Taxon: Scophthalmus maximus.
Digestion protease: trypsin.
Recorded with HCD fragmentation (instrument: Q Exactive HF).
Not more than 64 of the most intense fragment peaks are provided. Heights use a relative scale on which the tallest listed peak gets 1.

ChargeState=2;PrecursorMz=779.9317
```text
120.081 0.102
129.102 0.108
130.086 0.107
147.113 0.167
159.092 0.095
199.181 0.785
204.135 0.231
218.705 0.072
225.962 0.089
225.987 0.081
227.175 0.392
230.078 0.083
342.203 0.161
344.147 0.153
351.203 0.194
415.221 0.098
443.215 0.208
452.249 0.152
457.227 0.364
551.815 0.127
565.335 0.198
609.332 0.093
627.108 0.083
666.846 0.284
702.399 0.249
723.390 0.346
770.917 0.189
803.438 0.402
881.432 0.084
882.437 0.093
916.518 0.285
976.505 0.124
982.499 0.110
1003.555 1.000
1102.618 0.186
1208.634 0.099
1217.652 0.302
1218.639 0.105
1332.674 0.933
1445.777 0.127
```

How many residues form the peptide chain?
14 residues long.

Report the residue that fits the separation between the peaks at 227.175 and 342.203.
The gap is 115.028, which matches aspartate (D), residue mass 115.027.

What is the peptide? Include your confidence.
ILDDVSLTHLTFGK
Certainty: 0.99

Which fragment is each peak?
120.08: immonium F, 129.10: y1-H2O, 130.09: y1-NH3, 147.11: y1, 199.18: a2, 204.14: y2, 227.18: b2, 342.20: b3, 344.15: internal LDD, 351.20: y3, 415.22: internal DVSL, 443.22: internal LDDV, 452.25: y4, 457.23: b4, 551.82: y10++, 565.34: y5, 609.33: y11++, 666.85: y12++, 702.40: y6, 723.39: y13++, 770.92: prec-H2O++, 803.44: y7, 916.52: y8, 976.51: b9-H2O, 1003.56: y9, 1102.62: y10, 1208.63: b11, 1217.65: y11, 1332.67: y12, 1445.78: y13

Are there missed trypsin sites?
It has none.

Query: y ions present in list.
y1, y2, y3, y4, y5, y6, y7, y8, y9, y10, y11, y12 and y13.